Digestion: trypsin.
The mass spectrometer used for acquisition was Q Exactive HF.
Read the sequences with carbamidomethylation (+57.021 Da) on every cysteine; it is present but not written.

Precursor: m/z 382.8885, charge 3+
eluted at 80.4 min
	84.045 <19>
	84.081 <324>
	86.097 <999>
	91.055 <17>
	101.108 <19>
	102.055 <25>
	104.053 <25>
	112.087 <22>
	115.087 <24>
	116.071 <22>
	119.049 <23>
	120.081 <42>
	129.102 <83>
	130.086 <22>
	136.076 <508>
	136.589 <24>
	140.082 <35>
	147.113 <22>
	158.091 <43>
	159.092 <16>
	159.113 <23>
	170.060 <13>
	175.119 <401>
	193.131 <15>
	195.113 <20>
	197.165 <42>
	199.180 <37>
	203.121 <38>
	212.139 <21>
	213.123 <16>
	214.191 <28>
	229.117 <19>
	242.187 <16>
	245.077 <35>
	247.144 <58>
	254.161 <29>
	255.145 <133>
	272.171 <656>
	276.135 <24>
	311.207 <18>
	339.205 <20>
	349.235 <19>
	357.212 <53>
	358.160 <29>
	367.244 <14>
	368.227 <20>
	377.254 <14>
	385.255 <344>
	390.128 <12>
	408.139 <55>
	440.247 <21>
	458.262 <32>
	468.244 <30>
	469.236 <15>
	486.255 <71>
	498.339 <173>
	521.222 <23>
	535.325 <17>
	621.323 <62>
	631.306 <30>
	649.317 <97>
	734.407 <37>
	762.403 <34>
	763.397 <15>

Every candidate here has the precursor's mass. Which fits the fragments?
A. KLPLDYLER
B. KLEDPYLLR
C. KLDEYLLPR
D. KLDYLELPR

Final answer: C, KLDEYLLPR.

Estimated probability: 0.99
Ions assigned: 86.097 [immonium L/I], 272.171 [y2], 136.076 [immonium Y], 175.119 [y1], 385.255 [y3], 84.081 [immonium K-NH3], 498.339 [y4], 255.145 [y2-NH3], 649.317 [b5], 486.255 [b4], 621.323 [a5], 408.139 [int(DEY)], 357.212 [b3], 158.091 [y1-NH3], 734.407 [a6], 245.077 [int(DE)], 762.403 [b6], 458.262 [a4], 631.306 [b5-H2O], 468.244 [b4-H2O], 254.161 [y2-H2O], 358.160 [int(LDE)], 214.191 [a2], 102.055 [immonium E], 136.589 [y2++], 521.222 [int(LDEY)], 112.087 [immonium R-NH3], 339.205 [b3-H2O], 368.227 [y3-NH3], 229.117 [int(LD)], 101.108 [a1], 84.045 [immonium E-H2O], 242.187 [b2], 193.131 [y3++], 367.244 [y3-H2O], 390.128 [int(DEY-H2O)]